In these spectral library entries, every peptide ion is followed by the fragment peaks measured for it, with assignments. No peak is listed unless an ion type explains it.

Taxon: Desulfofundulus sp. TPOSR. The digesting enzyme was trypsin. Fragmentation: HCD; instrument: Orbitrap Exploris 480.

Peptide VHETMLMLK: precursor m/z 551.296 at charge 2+
104.053:12 "imm(M)"
110.072:25 "imm(H)"
129.103:32 "y1-18"
130.087:17 "y1-17"
147.113:33 "y1"
209.140:16 "a2"
237.136:54 "b2"
260.198:18 "y2"
267.110:9 "int. HE"
362.138:6 "int. ETM"
366.179:15 "b3"
391.239:11 "y3"
475.225:10 "int. ETML"
492.760:6 "y8-18^2"
501.762:100 "y8^2"
504.325:5 "y4"
598.267:9 "b5"
711.352:22 "b6"
736.412:21 "y6"
842.392:12 "b7"
847.446:8 "y7-18"
865.455:64 "y7"
1002.524:6 "y8"
Est. probability: 0.99

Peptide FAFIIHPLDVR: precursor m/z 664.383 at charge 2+
110.072:25 "imm(H)"
120.081:82 "imm(F)"
175.120:30 "y1"
219.114:30 "b2"
274.189:100 "y2"
366.182:52 "b3"
479.268:30 "b4"
599.354:86 "y5"
729.411:21 "b6"
736.414:90 "y6"
849.498:74 "y7"
962.587:25 "y8"
Est. probability: 0.99